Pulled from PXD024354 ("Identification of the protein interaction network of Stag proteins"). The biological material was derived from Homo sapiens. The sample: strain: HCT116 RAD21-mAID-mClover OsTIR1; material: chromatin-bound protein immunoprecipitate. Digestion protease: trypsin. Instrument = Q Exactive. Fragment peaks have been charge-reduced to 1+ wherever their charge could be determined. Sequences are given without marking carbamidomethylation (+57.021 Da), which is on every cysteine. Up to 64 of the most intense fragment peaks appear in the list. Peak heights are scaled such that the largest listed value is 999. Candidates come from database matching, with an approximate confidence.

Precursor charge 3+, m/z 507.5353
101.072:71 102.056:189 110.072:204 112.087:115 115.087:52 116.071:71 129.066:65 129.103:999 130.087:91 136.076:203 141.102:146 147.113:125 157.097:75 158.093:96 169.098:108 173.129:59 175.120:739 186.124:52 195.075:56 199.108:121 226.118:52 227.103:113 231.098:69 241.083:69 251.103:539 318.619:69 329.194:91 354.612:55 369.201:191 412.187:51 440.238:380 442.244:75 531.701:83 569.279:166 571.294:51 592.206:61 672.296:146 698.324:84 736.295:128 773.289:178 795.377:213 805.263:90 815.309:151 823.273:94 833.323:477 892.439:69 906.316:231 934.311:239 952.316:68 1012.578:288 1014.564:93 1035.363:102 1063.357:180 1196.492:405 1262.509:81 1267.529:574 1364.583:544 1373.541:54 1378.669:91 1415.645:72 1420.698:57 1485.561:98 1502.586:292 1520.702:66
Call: EEQNGEDEDGGWR, 60%
Neutral mass: 1519.584 Da
Labelled peaks:
101.072 71 immonium Q
102.056 189 a(1)
110.072 204 n/a
112.087 115 immonium R-NH3
115.087 52 n/a
116.071 71 n/a
129.066 65 n/a
129.103 999 n/a
130.087 91 n/a
136.076 203 n/a
141.102 146 n/a
147.113 125 n/a
157.097 75 n/a
158.093 96 y(1)-NH3
169.098 108 n/a
173.129 59 n/a
175.120 739 y(1)
186.124 52 n/a
195.075 56 n/a
199.108 121 n/a
226.118 52 n/a
227.103 113 n/a
231.098 69 a(2)
241.083 69 b(2)-H2O
251.103 539 n/a
318.619 69 n/a
329.194 91 n/a
354.612 55 n/a
369.201 191 n/a
412.187 51 n/a
440.238 380 n/a
442.244 75 n/a
531.701 83 n/a
569.279 166 n/a
571.294 51 n/a
592.206 61 n/a
672.296 146 n/a
698.324 84 n/a
736.295 128 n/a
773.289 178 n/a
795.377 213 n/a
805.263 90 n/a
815.309 151 n/a
823.273 94 n/a
833.323 477 n/a
892.439 69 n/a
906.316 231 n/a
934.311 239 n/a
952.316 68 n/a
1012.578 288 n/a
1014.564 93 n/a
1035.363 102 n/a
1063.357 180 n/a
1196.492 405 n/a
1262.509 81 y(11)
1267.529 574 n/a
1364.583 544 n/a
1373.541 54 y(12)-H2O
1378.669 91 n/a
1415.645 72 n/a
1420.698 57 n/a
1485.561 98 n/a
1502.586 292 n/a
1520.702 66 n/a